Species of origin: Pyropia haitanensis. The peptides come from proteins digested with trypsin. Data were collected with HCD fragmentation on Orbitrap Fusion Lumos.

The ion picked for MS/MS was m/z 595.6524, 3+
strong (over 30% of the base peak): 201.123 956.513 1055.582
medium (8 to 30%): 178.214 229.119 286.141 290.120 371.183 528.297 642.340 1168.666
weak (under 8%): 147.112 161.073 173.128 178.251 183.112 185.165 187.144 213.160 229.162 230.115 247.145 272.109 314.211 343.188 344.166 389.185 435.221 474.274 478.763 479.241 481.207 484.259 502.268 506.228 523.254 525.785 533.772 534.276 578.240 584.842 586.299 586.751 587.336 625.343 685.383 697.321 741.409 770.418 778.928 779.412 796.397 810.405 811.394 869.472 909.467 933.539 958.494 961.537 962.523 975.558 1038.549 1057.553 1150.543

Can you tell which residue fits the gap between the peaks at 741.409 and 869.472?
The spacing of 128.063 matches glutamine (Q), whose residue mass is 128.059.

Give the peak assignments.
y1 = 147.11; int VL-28 = 185.17; a2 = 201.12; int VL = 213.16; b2 = 229.12; int GMT-18 = 272.11; b3 = 286.14; int GMT = 290.12; int TVL = 314.21; int GMTV = 389.19; y8^2+ = 478.76; int QVNH = 479.24; y4 = 528.30; y10^2+ = 584.84; y5 = 642.34; y6 = 741.41; y14-17^2+ = 770.42; y14^2+ = 778.93; b15-17^2+ = 811.39; y7 = 869.47; y8 = 956.51; y9-17 = 1038.55; y9 = 1055.58; y10 = 1168.67

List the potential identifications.
DLGMTVLVSQVNHMIK
Confidence: secure

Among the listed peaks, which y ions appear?
y1, y4, y5, y6, y7, y8, y9, y10 and y14.

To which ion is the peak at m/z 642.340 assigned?
You are looking at y5 at m/z 642.340, which corresponds to the last 5 residues (NHMIK), charge 1+.

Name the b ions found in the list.
b2 and b3.